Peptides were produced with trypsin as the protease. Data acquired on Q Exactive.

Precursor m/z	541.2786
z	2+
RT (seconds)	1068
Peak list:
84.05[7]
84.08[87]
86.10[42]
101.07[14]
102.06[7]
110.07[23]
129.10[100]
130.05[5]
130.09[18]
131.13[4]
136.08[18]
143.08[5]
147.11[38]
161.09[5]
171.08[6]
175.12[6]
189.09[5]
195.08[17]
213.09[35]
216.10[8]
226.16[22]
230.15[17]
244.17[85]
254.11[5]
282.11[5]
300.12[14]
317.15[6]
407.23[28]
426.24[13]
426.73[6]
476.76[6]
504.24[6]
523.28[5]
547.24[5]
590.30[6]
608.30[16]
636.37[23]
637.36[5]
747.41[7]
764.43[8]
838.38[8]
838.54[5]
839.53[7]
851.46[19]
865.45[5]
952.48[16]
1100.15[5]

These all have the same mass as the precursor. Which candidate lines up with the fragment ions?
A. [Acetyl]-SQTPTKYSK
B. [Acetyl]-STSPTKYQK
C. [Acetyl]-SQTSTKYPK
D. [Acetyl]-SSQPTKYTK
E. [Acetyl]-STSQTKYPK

E.

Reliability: confident, 99%
Annotation: 129.10 -> y1-H2O, 84.08 -> imm. K-NH3, 244.17 -> y2, 147.11 -> y1, 213.09 -> b2-H2O, 407.23 -> y3, 636.37 -> y5, 226.16 -> y2-H2O, 851.46 -> y7, 130.09 -> y1-NH3, 136.08 -> imm. Y, 230.15 -> internal-TK, 300.12 -> b3-H2O, 101.07 -> imm. Q, 426.24 -> y7²⁺, 216.10 -> internal-SQ, 838.38 -> b7, 764.43 -> y6, 102.06 -> a1, 747.41 -> y6-NH3, 84.05 -> imm. Q-NH3, 171.08 -> internal-TS-H2O, 317.15 -> internal-TSQ, 476.76 -> y8²⁺, 547.24 -> b5, 130.05 -> b1, 161.09 -> internal-TS-CO, 189.09 -> internal-TS